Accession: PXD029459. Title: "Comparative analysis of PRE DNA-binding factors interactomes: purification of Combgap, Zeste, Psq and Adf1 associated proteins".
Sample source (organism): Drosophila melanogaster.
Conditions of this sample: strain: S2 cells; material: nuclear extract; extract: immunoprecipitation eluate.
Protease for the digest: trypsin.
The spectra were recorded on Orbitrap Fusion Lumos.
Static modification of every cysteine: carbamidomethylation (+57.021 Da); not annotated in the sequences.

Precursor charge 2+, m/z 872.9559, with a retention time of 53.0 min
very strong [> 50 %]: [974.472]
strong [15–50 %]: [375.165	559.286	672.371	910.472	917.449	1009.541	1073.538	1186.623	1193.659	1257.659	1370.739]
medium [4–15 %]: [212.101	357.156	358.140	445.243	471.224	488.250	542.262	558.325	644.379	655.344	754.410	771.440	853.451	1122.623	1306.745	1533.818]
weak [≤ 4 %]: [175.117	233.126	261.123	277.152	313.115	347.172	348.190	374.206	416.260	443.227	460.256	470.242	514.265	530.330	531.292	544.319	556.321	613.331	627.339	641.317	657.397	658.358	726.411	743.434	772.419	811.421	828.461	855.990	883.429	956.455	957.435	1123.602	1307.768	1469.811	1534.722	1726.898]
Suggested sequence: NPYLALVGPM(+15.99)EQQLR (99%)
Modified residues: oxidation on M10
Elemental formula: C77H125N21O23S
Theoretical neutral mass: 1743.8978 Da
Error: -0.3 ppm
Explained intensity: 94%
Backbone bonds with an ion: 10 of 14
Protein match: Heat shock protein 23 (Hsp23, P02516)
Precursor neutral mass: 1743.897 Da
Residues whose order the peaks leave open: N1-P2, P9-E11, Q13-L14
Peak assignments: y1 at 175.117, y3 at 416.260, y4 at 544.319, y7 at 917.449, y8 at 974.472, y9 at 1073.538, y10 at 1186.623, y11 at 1257.659, y12 at 1370.739, y13 at 1533.818, b2 at 212.101, b3 at 375.165, b4 at 488.250, b5 at 559.286, b6 at 672.371, b7 at 771.440, b8 at 828.461, y7-CH4SO at 853.451, y8-CH4SO at 910.472, y8-H2O at 956.455, y8-NH3 at 957.435, y9-CH4SO at 1009.541, y10-CH4SO at 1122.623, y11-CH4SO at 1193.659, y12-CH4SO at 1306.745, y13-CH4SO at 1469.811, b3-H2O at 357.156, b3-NH3 at 358.140, b4-H2O at 470.242, b4-NH3 at 471.224, b5-NH3 at 542.262, b6-NH3 at 655.344, b7-NH3 at 754.410, a3 at 347.172, a4 at 460.256, a5 at 531.292, a6 at 644.379, int PY-CO at 233.126, int PY at 261.123, int YL at 277.152, int YLA at 348.190, int PYL at 374.206, int PYLA at 445.243, int PYLAL at 558.325, int PYLALV at 657.397